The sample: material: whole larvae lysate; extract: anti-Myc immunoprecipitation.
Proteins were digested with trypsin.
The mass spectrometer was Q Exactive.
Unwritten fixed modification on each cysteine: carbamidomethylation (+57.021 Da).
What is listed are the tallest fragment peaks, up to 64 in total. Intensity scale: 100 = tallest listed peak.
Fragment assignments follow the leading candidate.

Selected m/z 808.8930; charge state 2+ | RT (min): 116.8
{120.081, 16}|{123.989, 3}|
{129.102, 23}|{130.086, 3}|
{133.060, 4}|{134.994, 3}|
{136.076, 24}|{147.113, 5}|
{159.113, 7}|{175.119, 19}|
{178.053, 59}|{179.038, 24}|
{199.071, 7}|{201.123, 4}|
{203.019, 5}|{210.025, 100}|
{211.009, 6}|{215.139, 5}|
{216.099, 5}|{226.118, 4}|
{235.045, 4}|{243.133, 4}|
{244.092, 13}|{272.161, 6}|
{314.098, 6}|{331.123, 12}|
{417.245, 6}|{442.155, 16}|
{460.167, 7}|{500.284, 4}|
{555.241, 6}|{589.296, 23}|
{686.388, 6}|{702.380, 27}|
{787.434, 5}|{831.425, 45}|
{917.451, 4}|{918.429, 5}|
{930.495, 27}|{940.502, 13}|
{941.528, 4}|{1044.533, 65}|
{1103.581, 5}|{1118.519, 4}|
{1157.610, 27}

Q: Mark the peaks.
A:
175.119: y1 +R
417.245: y3 +LE
589.296: y5 +GD
702.380: y6 +I
831.425: y7 +E
930.495: y8 +V
1044.533: y9 +N
1157.610: y10 +L
460.167: b4
199.071: b2-H2O
314.098: b3-H2O
442.155: b4-H2O
555.241: b5-H2O
215.139: int(EI-CO)
216.099: int(DQ-CO)
243.133: int(EI)
244.092: int(DQ)
331.123: int(SDQ)

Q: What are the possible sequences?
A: ESDQLNVEIGDLER
Est. probability: 99%
Could also be: none

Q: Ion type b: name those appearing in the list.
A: b4.

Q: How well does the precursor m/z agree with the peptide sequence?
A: Against the calculated m/z of 808.8917, the error is +1.5 ppm.